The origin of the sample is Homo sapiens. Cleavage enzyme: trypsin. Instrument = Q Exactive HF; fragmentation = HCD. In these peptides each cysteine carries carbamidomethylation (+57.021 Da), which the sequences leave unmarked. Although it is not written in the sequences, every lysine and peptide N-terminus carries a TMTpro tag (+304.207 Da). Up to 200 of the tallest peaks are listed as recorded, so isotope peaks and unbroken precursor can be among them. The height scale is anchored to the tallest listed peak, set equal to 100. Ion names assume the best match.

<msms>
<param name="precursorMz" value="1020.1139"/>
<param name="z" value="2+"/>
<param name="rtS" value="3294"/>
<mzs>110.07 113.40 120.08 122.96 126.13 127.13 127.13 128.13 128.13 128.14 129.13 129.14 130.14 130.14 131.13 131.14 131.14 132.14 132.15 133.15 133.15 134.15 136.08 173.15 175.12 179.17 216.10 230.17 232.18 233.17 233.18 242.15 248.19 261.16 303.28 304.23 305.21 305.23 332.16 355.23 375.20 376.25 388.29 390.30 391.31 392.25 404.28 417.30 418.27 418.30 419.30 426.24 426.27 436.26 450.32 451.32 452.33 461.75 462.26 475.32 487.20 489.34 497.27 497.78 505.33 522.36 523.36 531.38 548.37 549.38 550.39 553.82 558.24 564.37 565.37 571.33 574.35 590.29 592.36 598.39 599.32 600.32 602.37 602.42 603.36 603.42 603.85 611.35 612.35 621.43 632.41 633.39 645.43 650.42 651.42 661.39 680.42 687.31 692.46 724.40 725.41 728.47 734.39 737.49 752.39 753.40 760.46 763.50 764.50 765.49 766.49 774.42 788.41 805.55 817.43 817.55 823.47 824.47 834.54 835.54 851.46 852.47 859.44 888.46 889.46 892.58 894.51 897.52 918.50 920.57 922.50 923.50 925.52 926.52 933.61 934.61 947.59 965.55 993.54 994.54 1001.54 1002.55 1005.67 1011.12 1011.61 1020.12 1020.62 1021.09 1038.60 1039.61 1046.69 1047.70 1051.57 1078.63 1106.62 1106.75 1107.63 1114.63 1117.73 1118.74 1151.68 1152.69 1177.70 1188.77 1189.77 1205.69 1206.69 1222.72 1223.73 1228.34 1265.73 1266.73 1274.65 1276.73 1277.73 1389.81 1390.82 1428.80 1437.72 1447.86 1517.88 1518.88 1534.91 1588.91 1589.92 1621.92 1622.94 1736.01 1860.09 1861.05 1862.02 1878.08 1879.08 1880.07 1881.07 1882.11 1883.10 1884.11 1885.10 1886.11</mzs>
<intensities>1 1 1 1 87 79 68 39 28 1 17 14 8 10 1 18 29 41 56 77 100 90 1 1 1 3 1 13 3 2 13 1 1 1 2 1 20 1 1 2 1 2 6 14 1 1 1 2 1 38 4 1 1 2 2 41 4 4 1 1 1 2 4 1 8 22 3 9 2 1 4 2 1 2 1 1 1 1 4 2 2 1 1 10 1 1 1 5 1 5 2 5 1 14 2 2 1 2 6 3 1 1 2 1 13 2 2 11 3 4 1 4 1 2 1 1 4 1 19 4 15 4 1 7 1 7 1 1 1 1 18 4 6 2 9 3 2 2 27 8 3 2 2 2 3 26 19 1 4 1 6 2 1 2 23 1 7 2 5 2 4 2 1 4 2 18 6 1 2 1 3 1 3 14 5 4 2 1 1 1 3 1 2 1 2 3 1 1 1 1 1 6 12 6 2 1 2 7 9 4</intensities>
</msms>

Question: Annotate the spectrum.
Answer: reporter = 126.13, reporter = 127.13, reporter = 127.13, reporter = 128.13, reporter = 128.13, reporter = 128.14, reporter = 129.13, reporter = 129.14, reporter = 130.14, reporter = 130.14, reporter = 131.13, reporter = 131.14, reporter = 131.14, reporter = 132.14, reporter = 132.15, reporter = 133.15, reporter = 133.15, reporter = 134.15, internal LQ = 242.15, cleaved tag = 305.21, internal VAAL = 355.23, a1 = 390.30, a1 M+1 = 391.31, b1 = 418.30, b1 M+1 = 419.30, y1 = 451.32, y1 M+1 = 452.33, b2 = 505.33, y2 = 522.36, y2 M+1 = 523.36, a3 = 564.37, a3 M+1 = 565.37, b3-H2O = 574.35, b3 = 592.36, y3-NH3 = 633.39, y3 = 650.42, y3 M+1 = 651.42, a4 = 724.40, a4 M+1 = 725.41, b4-H2O = 734.39, b4 = 752.39, b4 M+1 = 753.40, y4 = 763.50, y4 M+1 = 764.50, a5 = 823.47, a5 M+1 = 824.47, y5 = 834.54, y5 M+1 = 835.54, b5 = 851.46, b5 M+1 = 852.47, a6 = 894.51, b6 = 922.50, b6 M+1 = 923.50, y6 = 933.61, y6 M+1 = 934.61, b7 = 993.54, b7 M+1 = 994.54, parent-H2O++ = 1011.12, parent++ = 1020.12, parent++ M+1 = 1020.62, y7 = 1046.69, y7 M+1 = 1047.70, a8 = 1078.63, b8 = 1106.62, b8 M+1 = 1107.63, y8 = 1117.73, y8 M+1 = 1118.74, a9 = 1177.70, y9 = 1188.77, y9 M+1 = 1189.77, b9 = 1205.69, b9 M+1 = 1206.69, b10 = 1276.73, b10 M+1 = 1277.73, b11 = 1389.81, b11 M+1 = 1390.82, y11 = 1447.86, b12 = 1517.88, b12 M+1 = 1518.88, y12 = 1534.91, b13 = 1588.91, y13 = 1621.92, y13 M+1 = 1622.94

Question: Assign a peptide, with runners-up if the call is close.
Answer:
1. LSSCVAALVALQAK [high]
Further peaks fit a co-eluting peptide: LLAYCLLNYCK, charge 2, m/z 1020.07; its peaks: b2 = 531.38, b3 = 602.42, y2 = 611.35, b4 = 765.49, y3 = 774.42, y4 = 888.46, b5 = 925.52, y5 = 1001.54, b6 = 1038.60, y6 = 1114.63, b7 = 1151.68, b8 = 1265.73, b9 = 1428.80, y8 = 1437.72